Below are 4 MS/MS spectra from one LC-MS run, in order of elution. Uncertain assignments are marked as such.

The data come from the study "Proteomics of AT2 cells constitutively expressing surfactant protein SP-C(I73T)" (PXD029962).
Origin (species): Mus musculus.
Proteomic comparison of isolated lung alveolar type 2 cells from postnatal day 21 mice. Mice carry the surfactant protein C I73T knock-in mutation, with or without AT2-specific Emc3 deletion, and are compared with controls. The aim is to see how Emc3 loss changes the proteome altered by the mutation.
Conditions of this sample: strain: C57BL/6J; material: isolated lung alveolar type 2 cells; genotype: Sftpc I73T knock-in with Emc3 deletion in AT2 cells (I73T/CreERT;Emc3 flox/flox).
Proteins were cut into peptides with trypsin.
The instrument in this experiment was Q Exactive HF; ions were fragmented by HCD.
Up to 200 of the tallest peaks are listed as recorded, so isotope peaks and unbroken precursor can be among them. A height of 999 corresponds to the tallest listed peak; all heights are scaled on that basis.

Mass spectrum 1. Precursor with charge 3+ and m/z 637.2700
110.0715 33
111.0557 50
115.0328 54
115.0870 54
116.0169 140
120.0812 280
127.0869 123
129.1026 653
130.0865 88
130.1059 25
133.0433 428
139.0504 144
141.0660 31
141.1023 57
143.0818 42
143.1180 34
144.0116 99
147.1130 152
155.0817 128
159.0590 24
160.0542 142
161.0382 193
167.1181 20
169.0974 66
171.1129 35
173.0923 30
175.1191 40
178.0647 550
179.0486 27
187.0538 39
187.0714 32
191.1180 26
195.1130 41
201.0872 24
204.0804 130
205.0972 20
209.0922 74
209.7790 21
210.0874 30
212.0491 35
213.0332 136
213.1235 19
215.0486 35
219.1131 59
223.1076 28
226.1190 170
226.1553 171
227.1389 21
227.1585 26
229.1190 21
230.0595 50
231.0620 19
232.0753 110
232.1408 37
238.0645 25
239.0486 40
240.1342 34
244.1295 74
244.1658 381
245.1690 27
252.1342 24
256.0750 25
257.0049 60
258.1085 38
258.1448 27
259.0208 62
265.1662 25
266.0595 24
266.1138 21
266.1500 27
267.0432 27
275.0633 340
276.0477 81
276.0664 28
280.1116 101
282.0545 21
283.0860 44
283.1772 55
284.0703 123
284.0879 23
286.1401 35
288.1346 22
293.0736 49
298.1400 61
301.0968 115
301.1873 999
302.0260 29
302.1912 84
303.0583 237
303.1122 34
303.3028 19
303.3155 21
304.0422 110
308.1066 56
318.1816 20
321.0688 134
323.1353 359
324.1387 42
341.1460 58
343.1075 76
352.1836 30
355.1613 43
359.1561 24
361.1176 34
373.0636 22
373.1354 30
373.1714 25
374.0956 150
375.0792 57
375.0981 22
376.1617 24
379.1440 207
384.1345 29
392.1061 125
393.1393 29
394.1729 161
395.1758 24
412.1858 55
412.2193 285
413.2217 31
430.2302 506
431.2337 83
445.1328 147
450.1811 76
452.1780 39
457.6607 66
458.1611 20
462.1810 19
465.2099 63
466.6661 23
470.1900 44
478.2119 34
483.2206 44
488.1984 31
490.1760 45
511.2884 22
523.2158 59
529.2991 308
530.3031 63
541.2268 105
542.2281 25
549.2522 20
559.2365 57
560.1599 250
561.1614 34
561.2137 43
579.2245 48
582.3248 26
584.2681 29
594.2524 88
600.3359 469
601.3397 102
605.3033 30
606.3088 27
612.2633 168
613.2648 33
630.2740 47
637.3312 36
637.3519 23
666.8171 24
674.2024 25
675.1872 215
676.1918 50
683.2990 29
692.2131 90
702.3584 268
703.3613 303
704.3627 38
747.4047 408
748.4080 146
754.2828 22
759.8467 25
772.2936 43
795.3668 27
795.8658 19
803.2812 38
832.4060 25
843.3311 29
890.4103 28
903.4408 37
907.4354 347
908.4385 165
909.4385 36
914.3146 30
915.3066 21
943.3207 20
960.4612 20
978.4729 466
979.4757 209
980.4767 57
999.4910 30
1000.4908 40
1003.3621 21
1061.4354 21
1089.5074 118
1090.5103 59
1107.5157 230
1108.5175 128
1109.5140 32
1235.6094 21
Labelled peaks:
115.0870,internal AA-CO
120.0812,imm. F
127.0869,internal GP-CO
129.1026,y1-H2O
130.0865,y1-NH3
130.1059,y1-H2O iso1
133.0433,a1
143.0818,internal AA
143.1180,internal AV-CO
147.1130,y1
155.0817,internal GP
171.1129,internal AV
173.0923,internal EA-CO
187.0714,internal EG
191.1180,internal FA-CO
201.0872,internal EA
204.0804,internal C(cam)A-CO
219.1131,internal FA
226.1553,y2-H2O
227.1389,y2-NH3
227.1585,y2-H2O iso1
229.1190,internal VE
232.0753,internal C(cam)A
240.1342,internal KE-H2O
244.1295,internal DK
244.1658,y2
245.1690,y2 iso1
258.1448,internal KE
280.1116,internal C(cam)F-CO
283.1772,y3-H2O
284.0879,internal AD(-h2o)D
286.1401,internal VEG
293.0736,a2
301.1873,y3
302.1912,y3 iso1
303.0583,b2-H2O
303.1122,internal C(cam)AA
308.1066,internal C(cam)F
318.1816,internal FAV
321.0688,b2
341.1460,internal D(-h2o)DK
343.1075,internal EAC(cam)-H2O
355.1613,internal DKE-H2O
361.1176,internal EAC(cam)
373.1714,internal DKE
374.0956,b3-H2O
375.0981,b3-H2O iso1
379.1440,internal AC(cam)F
392.1061,b3
393.1393,b7-H2O++
412.1858,internal AD(-h2o)DK
412.2193,y4-H2O
413.2217,y4-H2O iso1
430.2302,y4
431.2337,y4 iso1
445.1328,b4-H2O
450.1811,internal AC(cam)FA
457.6607,b8-H2O++
458.1611,b8-H2O++ iso1
466.6661,b8++
470.1900,internal D(-h2o)DKE
478.2119,internal C(cam)FAV
511.2884,y5-H2O
529.2991,y5
530.3031,y5 iso1
560.1599,b5
561.1614,b5 iso1
582.3248,y6-H2O
600.3359,y6
601.3397,y6 iso1
666.8171,y12-H2O++
675.1872,b6
676.1918,b6 iso1
747.4047,y7
748.4080,y7 iso1
759.8467,y14++
795.3668,y15++
795.8658,y15++ iso1
803.2812,b7
890.4103,y8-NH3
907.4354,y8
908.4385,y8 iso1
909.4385,y8 iso2
914.3146,b8-H2O
915.3066,b8-NH3
960.4612,y9-H2O
978.4729,y9
979.4757,y9 iso1
980.4767,y9 iso2
1003.3621,b9
1089.5074,y10-H2O
1090.5103,y10-H2O iso1
1107.5157,y10
1108.5175,y10 iso1
1109.5140,y10 iso2
1235.6094,y11
Proposed sequence: C(cam)C(cam)AAD(-h2o)DKEAC(cam)FAVEGPK (about even, 60%); alternatively C(cam)C(cam)AADD(-h2o)KEAC(cam)FAVEGPK (less likely, 15%); alternatively other (less likely, 25%)
Positional isomers that this scan does not fully resolve.
Measured neutral mass: 1908.788 Da

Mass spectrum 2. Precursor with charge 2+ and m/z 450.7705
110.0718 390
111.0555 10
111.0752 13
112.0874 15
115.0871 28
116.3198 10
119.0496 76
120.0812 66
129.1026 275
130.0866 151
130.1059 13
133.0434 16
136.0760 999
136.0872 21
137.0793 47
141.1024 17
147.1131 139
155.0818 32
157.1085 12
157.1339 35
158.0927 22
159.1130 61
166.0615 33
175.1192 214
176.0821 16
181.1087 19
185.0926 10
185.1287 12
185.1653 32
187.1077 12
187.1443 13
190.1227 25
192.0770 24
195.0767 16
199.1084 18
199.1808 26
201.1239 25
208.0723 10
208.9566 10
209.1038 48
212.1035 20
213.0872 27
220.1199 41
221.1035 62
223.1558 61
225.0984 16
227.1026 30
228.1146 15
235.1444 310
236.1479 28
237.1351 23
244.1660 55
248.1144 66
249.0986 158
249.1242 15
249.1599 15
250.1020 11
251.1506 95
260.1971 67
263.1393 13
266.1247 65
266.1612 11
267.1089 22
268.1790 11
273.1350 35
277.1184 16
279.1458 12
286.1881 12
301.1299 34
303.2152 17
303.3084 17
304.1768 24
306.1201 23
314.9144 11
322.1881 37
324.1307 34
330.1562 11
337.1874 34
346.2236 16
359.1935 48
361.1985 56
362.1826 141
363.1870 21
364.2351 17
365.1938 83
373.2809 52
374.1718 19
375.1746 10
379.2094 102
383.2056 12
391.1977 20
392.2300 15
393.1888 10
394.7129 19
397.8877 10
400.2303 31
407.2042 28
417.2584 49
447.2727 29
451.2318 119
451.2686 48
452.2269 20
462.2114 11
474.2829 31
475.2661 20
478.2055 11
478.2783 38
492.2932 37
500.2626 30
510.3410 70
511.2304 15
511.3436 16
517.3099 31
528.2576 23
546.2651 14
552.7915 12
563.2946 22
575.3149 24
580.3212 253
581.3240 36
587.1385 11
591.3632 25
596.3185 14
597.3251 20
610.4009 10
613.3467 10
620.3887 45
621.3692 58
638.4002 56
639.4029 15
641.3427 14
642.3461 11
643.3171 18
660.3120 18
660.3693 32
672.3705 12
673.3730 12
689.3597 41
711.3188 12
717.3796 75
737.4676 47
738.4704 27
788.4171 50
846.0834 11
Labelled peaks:
110.0718,imm. H
111.0752,imm. H iso1
129.1026,y1-H2O
130.0866,y1-NH3
130.1059,y1-H2O iso1
136.0760,imm. Y
137.0793,imm. Y iso1
147.1131,y1
235.1444,a2
236.1479,a2 iso1
260.1971,y2
263.1393,b2
364.2351,internal HLL
365.1938,internal VQH
373.2809,y3
374.1718,b3-NH3
375.1746,b3-NH3 iso1
379.2094,internal QHL
391.1977,b3
478.2783,internal VQHL
492.2932,internal QHLL
500.2626,a4
510.3410,y4
511.2304,b4-NH3
511.3436,y4 iso1
528.2576,b4
613.3467,a5
621.3692,y5-NH3
638.4002,y5
639.4029,y5 iso1
641.3427,b5
642.3461,b5 iso1
737.4676,y6
738.4704,y6 iso1
Proposed sequence: YVQHLLK (highly likely, 95%)
Theoretical neutral mass: 899.5229 Da
Explained intensity: 47%
Backbone bonds with an ion: 6 of 6
Species: Mus musculus
Measured neutral mass: 899.526 Da

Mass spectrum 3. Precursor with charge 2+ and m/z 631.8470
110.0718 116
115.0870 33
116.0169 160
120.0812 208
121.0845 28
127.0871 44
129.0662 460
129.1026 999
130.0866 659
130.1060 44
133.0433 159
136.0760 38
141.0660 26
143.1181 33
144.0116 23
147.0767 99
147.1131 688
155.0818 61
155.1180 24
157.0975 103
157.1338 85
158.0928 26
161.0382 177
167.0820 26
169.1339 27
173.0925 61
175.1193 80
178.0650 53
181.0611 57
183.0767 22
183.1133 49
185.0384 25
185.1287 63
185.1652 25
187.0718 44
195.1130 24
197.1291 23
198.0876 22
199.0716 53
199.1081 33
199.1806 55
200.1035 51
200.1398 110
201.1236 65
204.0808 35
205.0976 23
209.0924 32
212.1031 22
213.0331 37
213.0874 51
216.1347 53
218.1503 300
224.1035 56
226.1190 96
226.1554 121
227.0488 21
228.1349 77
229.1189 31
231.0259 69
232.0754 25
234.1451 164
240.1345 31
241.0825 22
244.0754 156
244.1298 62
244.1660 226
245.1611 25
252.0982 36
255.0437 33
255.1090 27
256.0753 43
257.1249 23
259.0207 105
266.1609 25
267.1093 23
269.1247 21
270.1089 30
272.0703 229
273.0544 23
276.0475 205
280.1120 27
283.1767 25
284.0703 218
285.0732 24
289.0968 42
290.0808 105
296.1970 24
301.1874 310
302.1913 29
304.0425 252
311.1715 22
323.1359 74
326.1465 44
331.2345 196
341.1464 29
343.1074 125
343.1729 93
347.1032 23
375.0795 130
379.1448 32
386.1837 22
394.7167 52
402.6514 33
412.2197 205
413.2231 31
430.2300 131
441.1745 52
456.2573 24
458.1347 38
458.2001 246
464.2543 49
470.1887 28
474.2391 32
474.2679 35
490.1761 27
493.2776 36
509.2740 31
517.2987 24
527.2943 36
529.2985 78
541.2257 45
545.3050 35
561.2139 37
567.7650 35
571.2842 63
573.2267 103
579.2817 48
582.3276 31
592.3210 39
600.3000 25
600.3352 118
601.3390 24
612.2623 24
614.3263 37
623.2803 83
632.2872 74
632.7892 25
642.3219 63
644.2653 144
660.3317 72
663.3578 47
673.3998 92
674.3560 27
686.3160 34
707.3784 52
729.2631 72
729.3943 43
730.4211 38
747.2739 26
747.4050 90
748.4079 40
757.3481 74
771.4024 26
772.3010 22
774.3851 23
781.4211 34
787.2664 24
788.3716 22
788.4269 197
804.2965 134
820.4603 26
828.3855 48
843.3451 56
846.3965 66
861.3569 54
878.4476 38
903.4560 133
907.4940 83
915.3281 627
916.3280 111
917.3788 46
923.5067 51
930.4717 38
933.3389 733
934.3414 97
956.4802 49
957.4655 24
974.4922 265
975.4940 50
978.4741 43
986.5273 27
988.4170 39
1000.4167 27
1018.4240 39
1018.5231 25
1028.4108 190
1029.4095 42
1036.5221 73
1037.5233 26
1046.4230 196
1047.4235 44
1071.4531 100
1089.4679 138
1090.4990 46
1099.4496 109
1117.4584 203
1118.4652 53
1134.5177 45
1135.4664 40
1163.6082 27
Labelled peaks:
129.1026,a2
130.0866,y1-NH3
130.1060,a2 iso1
147.1131,y1
157.0975,b2
200.1398,a3
216.1347,y2-H2O
228.1349,b3
234.1451,y2
257.1249,internal GAQ
464.2543,y4
474.2391,internal KDMV
509.2740,y9-H2O++
579.2817,y5
707.3784,y6
781.4211,b8-H2O
820.4603,y7
907.4940,y8
930.4717,b9
1018.5231,y9-NH3
1163.6082,y11
Proposed sequence: VGAQSLKDMVSK (almost certain, 99%)
Theoretical neutral mass: 1261.6700 Da
Explained intensity: 20%
Backbone bonds with an ion: 11 of 11
Species: Mus musculus
Measured neutral mass: 1261.679 Da

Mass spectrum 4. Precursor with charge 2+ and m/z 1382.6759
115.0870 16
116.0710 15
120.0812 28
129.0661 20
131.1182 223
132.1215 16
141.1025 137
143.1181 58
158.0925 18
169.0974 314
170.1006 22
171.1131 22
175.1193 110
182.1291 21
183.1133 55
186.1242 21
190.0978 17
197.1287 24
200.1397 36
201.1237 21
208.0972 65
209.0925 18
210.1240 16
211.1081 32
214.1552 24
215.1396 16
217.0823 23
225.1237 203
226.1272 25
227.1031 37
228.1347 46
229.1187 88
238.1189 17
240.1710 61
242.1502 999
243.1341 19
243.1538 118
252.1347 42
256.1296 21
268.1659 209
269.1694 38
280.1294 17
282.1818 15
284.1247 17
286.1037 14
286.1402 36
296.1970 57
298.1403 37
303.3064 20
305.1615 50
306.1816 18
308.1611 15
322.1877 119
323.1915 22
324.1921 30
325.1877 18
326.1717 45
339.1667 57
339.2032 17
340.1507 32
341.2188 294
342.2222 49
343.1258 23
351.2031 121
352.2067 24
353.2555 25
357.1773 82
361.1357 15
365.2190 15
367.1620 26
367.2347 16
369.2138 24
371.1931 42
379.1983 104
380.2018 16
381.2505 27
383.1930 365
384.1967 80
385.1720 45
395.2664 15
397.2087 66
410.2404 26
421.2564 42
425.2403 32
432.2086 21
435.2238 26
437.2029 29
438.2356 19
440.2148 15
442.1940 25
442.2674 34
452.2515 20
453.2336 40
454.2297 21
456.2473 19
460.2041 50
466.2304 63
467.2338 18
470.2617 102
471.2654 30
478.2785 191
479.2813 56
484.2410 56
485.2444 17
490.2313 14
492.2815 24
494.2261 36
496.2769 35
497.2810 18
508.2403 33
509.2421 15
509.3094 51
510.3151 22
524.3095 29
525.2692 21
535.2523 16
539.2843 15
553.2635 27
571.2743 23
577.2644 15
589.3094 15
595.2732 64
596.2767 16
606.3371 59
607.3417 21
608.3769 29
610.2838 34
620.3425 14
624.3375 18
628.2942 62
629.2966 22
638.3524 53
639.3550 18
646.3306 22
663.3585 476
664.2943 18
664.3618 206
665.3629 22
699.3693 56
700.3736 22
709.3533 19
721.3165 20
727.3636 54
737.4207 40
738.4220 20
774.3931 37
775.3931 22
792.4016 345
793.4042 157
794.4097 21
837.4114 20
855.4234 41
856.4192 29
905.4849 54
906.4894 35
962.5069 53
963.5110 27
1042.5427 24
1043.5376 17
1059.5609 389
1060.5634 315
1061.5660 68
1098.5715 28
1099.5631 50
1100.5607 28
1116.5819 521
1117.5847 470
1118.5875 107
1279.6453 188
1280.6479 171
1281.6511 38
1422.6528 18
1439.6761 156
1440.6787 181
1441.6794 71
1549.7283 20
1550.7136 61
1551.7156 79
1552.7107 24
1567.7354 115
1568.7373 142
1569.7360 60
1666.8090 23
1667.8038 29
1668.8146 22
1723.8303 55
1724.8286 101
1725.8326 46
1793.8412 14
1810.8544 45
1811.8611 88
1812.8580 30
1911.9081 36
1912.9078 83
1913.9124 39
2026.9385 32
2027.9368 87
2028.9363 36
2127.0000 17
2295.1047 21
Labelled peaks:
120.0812,imm. F
141.1025,internal PA-CO
143.1181,internal AV-CO
158.0925,y1-NH3
169.0974,internal PA
170.1006,internal PA iso1
171.1131,internal AV
175.1193,y1
200.1397,internal QV-CO
201.1237,internal VE-CO
209.0925,internal EP-H2O
211.1081,internal VE-H2O
214.1552,a2
215.1396,internal IE-CO
217.0823,internal DT
225.1237,b2-NH3
226.1272,b2-NH3 iso1
227.1031,internal EP
228.1347,internal QV
229.1187,internal VE
242.1502,b2
243.1341,internal IE
243.1538,b2 iso1
268.1659,internal PAV
269.1694,internal PAV iso1
280.1294,internal EPA-H2O
286.1402,internal AVD
298.1403,internal EPA
305.1615,y2-NH3
308.1611,internal VEP-H2O
322.1877,y2
323.1915,y2 iso1
324.1921,b3-NH3
325.1877,internal GPGI
326.1717,internal VEP
339.1667,internal QVE-H2O
341.2188,b3
342.2222,b3 iso1
357.1773,internal QVE
361.1357,internal DTSG
383.1930,internal PAVD
384.1967,internal PAVD iso1
397.2087,internal VEPA
421.2564,y3
442.2674,a4
452.2515,b4-H2O
453.2336,b4-NH3
454.2297,internal QVEP
470.2617,b4
471.2654,b4 iso1
478.2785,y4
479.2813,y4 iso1
484.2410,internal PAVDT
485.2444,internal PAVDT iso1
571.2743,internal PAVDTS
589.3094,y5-NH3
606.3371,y5
607.3417,y5 iso1
620.3425,b6-H2O
638.3524,b6
639.3550,b6 iso1
646.3306,y6-NH3
663.3585,y6
664.3618,y6 iso1
665.3629,y6 iso2
737.4207,b7
738.4220,b7 iso1
774.3931,y7-H2O
775.3931,y7-H2O iso1
792.4016,y7
793.4042,y7 iso1
794.4097,y7 iso2
905.4849,y8
906.4894,y8 iso1
962.5069,y9
963.5110,y9 iso1
1042.5427,y10-NH3
1043.5376,y10-NH3 iso1
1059.5609,y10
1060.5634,y10 iso1
1061.5660,y10 iso2
1098.5715,y11-H2O
1099.5631,y11-NH3
1100.5607,y11-NH3 iso1
1116.5819,y11
1117.5847,y11 iso1
1118.5875,y11 iso2
1279.6453,y12
1280.6479,y12 iso1
1281.6511,y12 iso2
1422.6528,y13-NH3
1439.6761,y13
1440.6787,y13 iso1
1441.6794,y13 iso2
1549.7283,y14-H2O
1550.7136,y14-NH3
1551.7156,y14-NH3 iso1
1552.7107,y14-NH3 iso2
1567.7354,y14
1568.7373,y14 iso1
1569.7360,y14 iso2
1666.8090,y15
1667.8038,y15 iso1
1668.8146,y15 iso2
1723.8303,y16
1724.8286,y16 iso1
1725.8326,y16 iso2
1793.8412,y17-NH3
1810.8544,y17
1811.8611,y17 iso1
1812.8580,y17 iso2
1911.9081,y18
1912.9078,y18 iso1
1913.9124,y18 iso2
2026.9385,y19
2027.9368,y19 iso1
2028.9363,y19 iso2
Proposed sequence: LQVEPAVDTSGVQC(cam)YGPGIEGQGVFR at M+1 (highly likely, 85%); alternatively other (less likely, 15%)
Theoretical neutral mass: 2762.3334 Da
Explained intensity: 80%
Backbone bonds with an ion: 23 of 25
Species: Mus musculus
Measured neutral mass: 2763.337 Da (M+1 peak)